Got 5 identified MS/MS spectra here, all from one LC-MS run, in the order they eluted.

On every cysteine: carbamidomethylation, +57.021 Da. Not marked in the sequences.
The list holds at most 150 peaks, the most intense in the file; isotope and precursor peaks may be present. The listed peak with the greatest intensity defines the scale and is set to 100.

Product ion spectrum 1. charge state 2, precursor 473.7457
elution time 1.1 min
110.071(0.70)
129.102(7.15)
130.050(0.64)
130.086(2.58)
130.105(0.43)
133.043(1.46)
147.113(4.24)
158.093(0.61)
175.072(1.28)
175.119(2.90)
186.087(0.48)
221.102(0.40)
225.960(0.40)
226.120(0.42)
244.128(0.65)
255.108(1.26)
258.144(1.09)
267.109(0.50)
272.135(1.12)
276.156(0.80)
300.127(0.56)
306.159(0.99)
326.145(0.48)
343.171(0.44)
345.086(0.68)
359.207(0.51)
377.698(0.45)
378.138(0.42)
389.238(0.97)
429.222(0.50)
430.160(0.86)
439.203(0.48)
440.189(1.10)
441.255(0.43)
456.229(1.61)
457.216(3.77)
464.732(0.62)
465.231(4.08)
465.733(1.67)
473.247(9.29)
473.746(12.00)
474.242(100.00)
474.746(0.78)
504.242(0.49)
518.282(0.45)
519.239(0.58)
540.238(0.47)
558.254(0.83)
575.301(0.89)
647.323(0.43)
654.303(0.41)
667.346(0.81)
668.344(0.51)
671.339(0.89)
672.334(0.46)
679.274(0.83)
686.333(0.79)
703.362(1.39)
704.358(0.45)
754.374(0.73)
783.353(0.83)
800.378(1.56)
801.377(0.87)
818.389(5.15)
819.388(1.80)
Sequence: KDQGELEK
Estimated probability: 99%
Mods: none
Explained peaks:
* 129.102 = y1-H2O
* 130.086 = y1-NH3
* 130.105 = y1-H2O isotope
* 147.113 = y1
* 158.093 = internal QG-CO
* 186.087 = internal QG
* 226.120 = b2-H2O
* 244.128 = b2
* 258.144 = y2-H2O
* 276.156 = y2
* 389.238 = y3
* 430.160 = internal DQGE
* 464.732 = prec-H2O 2+
* 465.231 = prec-NH3 2+
* 465.733 = prec-NH3 2+ isotope
* 473.746 = prec 2+
* 518.282 = y4
* 540.238 = b5-H2O
* 558.254 = b5
* 575.301 = y5
* 654.303 = b6-NH3
* 671.339 = b6
* 686.333 = y6-NH3
* 703.362 = y6
* 783.353 = b7-NH3
* 800.378 = b7
* 801.377 = b7 isotope
* 818.389 = y7
* 819.388 = y7 isotope

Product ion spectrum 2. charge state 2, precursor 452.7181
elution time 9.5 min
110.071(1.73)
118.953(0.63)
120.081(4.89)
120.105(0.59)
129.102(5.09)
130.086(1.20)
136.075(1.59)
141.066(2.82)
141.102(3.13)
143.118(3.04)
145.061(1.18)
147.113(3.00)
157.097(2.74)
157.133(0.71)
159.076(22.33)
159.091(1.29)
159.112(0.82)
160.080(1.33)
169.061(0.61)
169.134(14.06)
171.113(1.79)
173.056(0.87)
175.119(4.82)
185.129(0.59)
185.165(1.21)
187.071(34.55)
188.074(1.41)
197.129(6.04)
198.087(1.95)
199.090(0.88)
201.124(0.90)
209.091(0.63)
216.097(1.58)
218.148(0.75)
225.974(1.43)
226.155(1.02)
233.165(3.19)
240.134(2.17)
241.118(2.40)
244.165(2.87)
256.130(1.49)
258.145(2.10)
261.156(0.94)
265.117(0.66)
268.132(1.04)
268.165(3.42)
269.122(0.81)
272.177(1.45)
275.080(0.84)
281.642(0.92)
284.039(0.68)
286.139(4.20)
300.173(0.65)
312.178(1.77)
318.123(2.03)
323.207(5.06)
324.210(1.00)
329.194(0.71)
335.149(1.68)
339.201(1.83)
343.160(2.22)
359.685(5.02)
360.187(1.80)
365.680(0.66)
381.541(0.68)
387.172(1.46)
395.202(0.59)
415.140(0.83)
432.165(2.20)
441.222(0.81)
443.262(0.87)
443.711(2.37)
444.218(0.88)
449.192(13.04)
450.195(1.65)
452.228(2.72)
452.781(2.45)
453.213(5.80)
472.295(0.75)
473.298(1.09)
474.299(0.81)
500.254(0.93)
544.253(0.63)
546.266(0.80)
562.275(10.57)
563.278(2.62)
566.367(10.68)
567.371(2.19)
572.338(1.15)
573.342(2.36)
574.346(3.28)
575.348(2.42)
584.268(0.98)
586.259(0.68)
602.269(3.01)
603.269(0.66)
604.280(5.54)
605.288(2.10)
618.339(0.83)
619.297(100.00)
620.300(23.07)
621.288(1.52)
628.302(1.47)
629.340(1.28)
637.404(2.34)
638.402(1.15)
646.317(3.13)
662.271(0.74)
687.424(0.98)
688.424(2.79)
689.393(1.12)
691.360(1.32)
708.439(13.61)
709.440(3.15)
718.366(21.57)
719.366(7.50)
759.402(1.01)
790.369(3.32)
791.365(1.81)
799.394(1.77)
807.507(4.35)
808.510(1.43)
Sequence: DAVGLNCR
Estimated probability: 99%
Mods: only the fixed ones
Explained peaks:
* 129.102 = internal VG-CO
* 143.118 = internal AV-CO
* 157.097 = internal VG
* 159.076 = a2
* 160.080 = a2 isotope
* 169.061 = b2-H2O
* 171.113 = internal AV
* 175.119 = y1
* 187.071 = b2
* 188.074 = b2 isotope
* 258.145 = a3
* 268.132 = b3-H2O
* 275.080 = internal NC
* 281.642 = y4 2+
* 286.139 = b3
* 318.123 = y2-NH3
* 335.149 = y2
* 343.160 = b4
* 359.685 = y6 2+
* 360.187 = y6 2+ isotope
* 395.202 = y7 2+
* 432.165 = y3-NH3
* 443.711 = prec-H2O 2+
* 449.192 = y3
* 450.195 = y3 isotope
* 562.275 = y4
* 563.278 = y4 isotope
* 602.269 = y5-NH3
* 603.269 = y5-NH3 isotope
* 619.297 = y5
* 620.300 = y5 isotope
* 718.366 = y6
* 719.366 = y6 isotope

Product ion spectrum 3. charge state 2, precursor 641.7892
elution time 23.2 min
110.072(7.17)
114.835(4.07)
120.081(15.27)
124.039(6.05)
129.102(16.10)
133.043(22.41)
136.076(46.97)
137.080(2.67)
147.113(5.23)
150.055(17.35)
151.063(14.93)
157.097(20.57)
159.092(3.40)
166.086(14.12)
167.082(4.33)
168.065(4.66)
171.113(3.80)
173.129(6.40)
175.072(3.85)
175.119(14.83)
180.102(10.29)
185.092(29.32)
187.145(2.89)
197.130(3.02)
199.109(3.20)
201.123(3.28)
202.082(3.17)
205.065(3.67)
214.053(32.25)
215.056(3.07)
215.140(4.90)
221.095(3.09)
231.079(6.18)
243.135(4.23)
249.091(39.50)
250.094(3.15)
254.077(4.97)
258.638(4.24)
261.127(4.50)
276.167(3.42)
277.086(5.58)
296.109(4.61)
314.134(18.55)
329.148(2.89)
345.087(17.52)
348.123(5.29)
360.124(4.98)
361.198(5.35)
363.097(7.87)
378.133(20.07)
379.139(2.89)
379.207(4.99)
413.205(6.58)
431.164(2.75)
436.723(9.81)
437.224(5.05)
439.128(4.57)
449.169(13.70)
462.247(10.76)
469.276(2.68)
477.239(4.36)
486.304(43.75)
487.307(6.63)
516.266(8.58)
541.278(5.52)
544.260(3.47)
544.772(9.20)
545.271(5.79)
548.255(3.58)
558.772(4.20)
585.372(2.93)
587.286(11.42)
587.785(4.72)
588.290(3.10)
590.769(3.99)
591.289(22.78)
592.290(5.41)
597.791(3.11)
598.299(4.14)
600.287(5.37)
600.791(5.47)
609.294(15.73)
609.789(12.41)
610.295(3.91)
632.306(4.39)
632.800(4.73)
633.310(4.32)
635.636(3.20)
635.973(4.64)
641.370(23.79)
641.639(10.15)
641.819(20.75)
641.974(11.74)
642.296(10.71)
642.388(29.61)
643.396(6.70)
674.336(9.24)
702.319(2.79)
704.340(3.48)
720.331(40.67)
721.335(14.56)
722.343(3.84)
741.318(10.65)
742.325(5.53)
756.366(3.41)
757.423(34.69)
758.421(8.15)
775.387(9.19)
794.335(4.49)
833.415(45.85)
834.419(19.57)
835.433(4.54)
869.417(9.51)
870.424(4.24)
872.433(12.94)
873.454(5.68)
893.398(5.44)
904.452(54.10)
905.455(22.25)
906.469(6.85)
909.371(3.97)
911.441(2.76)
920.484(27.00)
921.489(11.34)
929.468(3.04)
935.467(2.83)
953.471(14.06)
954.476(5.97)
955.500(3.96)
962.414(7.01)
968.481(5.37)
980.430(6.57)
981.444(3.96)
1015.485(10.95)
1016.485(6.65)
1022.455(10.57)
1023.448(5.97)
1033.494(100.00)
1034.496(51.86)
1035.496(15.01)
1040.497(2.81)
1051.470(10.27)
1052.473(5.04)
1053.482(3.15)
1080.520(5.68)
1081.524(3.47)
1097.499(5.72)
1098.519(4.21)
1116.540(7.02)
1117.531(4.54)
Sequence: DSCYDGVPITR
Estimated probability: 99%
Mods: only the fixed ones
Explained peaks:
* 133.043 = C(cam) immonium
* 136.076 = Y immonium
* 137.080 = Y immonium isotope
* 175.072 = a2
* 175.119 = y1
* 276.167 = y2
* 345.087 = b3-H2O
* 363.097 = b3
* 469.276 = y4-NH3
* 486.304 = y4
* 487.307 = y4 isotope
* 585.372 = y5
* 757.423 = y7
* 758.421 = y7 isotope
* 920.484 = y8
* 921.489 = y8 isotope
* 1080.520 = y9
* 1081.524 = y9 isotope

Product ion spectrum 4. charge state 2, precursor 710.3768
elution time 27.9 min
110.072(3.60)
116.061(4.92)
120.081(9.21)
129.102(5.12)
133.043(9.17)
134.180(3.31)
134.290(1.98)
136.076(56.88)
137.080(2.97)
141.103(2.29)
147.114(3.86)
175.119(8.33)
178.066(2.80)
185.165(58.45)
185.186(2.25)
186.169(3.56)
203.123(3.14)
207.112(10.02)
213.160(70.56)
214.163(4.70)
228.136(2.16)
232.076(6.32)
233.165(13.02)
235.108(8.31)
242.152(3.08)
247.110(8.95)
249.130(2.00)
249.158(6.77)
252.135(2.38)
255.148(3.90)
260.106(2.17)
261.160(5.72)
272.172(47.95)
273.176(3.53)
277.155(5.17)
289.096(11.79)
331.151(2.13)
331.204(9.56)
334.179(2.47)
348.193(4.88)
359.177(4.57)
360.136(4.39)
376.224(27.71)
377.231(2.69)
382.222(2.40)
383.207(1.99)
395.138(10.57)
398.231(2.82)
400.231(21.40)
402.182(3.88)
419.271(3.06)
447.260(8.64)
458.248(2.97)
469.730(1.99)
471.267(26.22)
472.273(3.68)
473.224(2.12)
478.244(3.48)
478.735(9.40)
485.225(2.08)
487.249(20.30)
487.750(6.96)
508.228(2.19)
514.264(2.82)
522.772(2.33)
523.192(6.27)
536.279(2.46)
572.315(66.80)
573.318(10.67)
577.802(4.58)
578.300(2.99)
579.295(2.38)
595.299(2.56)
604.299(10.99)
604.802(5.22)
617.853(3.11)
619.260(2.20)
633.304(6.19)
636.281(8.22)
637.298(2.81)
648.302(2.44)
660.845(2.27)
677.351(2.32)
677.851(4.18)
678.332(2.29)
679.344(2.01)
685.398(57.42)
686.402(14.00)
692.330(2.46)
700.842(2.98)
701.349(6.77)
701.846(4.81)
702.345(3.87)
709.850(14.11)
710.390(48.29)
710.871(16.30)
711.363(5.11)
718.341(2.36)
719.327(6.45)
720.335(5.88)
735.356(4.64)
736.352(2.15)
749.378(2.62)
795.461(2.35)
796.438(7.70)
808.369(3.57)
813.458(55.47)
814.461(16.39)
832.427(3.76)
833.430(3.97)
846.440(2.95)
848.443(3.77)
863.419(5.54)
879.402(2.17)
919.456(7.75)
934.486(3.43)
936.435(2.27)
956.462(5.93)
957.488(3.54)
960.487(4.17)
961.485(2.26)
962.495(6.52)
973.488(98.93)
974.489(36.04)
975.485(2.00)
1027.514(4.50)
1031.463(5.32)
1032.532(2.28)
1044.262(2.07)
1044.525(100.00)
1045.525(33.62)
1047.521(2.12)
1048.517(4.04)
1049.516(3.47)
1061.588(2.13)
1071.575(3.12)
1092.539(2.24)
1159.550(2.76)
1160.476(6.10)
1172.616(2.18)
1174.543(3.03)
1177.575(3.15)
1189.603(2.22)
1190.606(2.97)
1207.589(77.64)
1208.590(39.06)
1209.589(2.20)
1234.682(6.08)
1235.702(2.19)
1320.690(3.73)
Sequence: VLYACQLTAQPR
Estimated probability: 99%
Mods: only the fixed ones
Explained peaks:
* 133.043 = C(cam) immonium
* 136.076 = Y immonium
* 137.080 = Y immonium isotope
* 175.119 = y1
* 185.165 = a2
* 186.169 = a2 isotope
* 207.112 = internal YA-CO
* 213.160 = b2
* 214.163 = b2 isotope
* 232.076 = internal AC
* 235.108 = internal YA
* 242.152 = internal QL
* 249.158 = internal LY-CO
* 255.148 = y2-NH3
* 272.172 = y2
* 273.176 = y2 isotope
* 277.155 = internal LY
* 289.096 = internal CQ
* 348.193 = internal LYA
* 360.136 = internal ACQ
* 376.224 = b3
* 377.231 = b3 isotope
* 382.222 = y3-H2O
* 383.207 = y3-NH3
* 395.138 = internal YAC
* 398.231 = y7-H2O 2+
* 400.231 = y3
* 402.182 = internal CQL
* 447.260 = b4
* 471.267 = y4
* 472.273 = y4 isotope
* 478.244 = y8-H2O 2+
* 478.735 = y8-NH3 2+
* 487.249 = y8 2+
* 487.750 = y8 2+ isotope
* 572.315 = y5
* 573.318 = y5 isotope
* 595.299 = y10-H2O 2+
* 604.299 = y10 2+
* 604.802 = y10 2+ isotope
* 660.845 = y11 2+
* 685.398 = y6
* 686.402 = y6 isotope
* 735.356 = b6
* 796.438 = y7-NH3
* 813.458 = y7
* 814.461 = y7 isotope
* 956.462 = y8-NH3
* 973.488 = y8
* 974.489 = y8 isotope
* 975.485 = y8 2nd isotope
* 1044.525 = y9
* 1045.525 = y9 isotope
* 1207.589 = y10
* 1208.590 = y10 isotope
* 1209.589 = y10 2nd isotope

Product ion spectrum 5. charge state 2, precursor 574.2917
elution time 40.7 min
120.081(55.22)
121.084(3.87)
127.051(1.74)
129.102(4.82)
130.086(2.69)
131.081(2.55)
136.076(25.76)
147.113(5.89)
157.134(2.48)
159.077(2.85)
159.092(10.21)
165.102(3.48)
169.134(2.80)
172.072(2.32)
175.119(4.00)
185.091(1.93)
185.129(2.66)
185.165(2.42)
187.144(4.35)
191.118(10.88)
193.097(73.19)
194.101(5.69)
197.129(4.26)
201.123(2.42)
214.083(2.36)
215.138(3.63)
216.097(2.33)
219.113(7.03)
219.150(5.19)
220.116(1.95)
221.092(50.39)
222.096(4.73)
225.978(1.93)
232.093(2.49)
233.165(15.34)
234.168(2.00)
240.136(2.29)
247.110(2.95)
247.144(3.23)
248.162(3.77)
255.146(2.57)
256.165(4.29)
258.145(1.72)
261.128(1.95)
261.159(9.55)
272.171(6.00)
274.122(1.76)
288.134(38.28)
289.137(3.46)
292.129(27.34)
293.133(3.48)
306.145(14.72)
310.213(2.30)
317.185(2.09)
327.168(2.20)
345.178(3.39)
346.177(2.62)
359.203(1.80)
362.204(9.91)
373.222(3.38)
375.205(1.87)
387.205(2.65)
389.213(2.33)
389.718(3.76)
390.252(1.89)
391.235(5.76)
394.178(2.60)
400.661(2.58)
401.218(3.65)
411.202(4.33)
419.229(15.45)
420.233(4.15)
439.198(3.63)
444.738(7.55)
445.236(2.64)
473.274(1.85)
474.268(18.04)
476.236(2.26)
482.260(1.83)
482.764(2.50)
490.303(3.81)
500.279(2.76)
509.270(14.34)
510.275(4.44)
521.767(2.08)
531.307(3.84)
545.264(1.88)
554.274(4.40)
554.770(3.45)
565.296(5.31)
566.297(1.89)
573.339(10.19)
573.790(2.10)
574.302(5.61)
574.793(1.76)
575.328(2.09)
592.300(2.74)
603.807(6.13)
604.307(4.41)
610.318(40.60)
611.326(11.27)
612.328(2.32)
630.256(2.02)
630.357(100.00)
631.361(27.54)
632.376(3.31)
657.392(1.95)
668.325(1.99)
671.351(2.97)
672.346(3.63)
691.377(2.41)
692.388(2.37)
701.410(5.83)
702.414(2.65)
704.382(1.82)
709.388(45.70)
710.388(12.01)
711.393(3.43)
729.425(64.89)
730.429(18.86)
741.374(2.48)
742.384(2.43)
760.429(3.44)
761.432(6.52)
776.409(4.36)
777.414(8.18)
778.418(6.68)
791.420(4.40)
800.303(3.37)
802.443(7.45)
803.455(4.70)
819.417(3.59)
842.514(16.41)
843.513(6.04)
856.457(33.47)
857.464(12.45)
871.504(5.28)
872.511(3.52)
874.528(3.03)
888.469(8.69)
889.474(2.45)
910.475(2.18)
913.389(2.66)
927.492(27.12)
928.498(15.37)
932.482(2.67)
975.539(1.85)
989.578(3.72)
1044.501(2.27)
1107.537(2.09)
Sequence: GYAFVTFNTK
Estimated probability: 99%
Mods: none
Explained peaks:
* 120.081 = F immonium
* 121.084 = F immonium isotope
* 129.102 = y1-H2O
* 130.086 = y1-NH3
* 136.076 = Y immonium
* 147.113 = y1
* 191.118 = internal AF-CO
* 193.097 = a2
* 194.101 = a2 isotope
* 201.123 = internal VT
* 216.097 = internal NT
* 219.113 = internal AF
* 219.150 = internal FV-CO
* 220.116 = internal AF isotope
* 221.092 = b2
* 222.096 = b2 isotope
* 247.144 = internal FV
* 248.162 = y2
* 274.122 = b3-H2O
* 292.129 = b3
* 293.133 = b3 isotope
* 345.178 = y3-NH3
* 362.204 = y3
* 411.202 = a4
* 439.198 = b4
* 509.270 = y4
* 510.275 = y4 isotope
* 610.318 = y5
* 611.326 = y5 isotope
* 612.328 = y5 2nd isotope
* 691.377 = y6-H2O
* 709.388 = y6
* 710.388 = y6 isotope
* 711.393 = y6 2nd isotope
* 856.457 = y7
* 857.464 = y7 isotope
* 910.475 = y8-NH3
* 927.492 = y8
* 928.498 = y8 isotope
Looks chimeric with: GTFLVGVTTPR [z=2] - b2 159.077, y1 175.119, y2 272.171, b3 306.145, y3 373.222, b4 419.229, y4 474.268, y5 573.339, y6 630.357, y7 729.425, y8 842.514, y9 989.578

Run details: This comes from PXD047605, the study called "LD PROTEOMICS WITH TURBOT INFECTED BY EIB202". The sample is from Scophthalmus maximus. Sample details: material: liver lipid droplets; time: 48 hours post-injection; treatment: PBS injection (control). Protease for the digest: trypsin. Acquired on Q Exactive HF with HCD.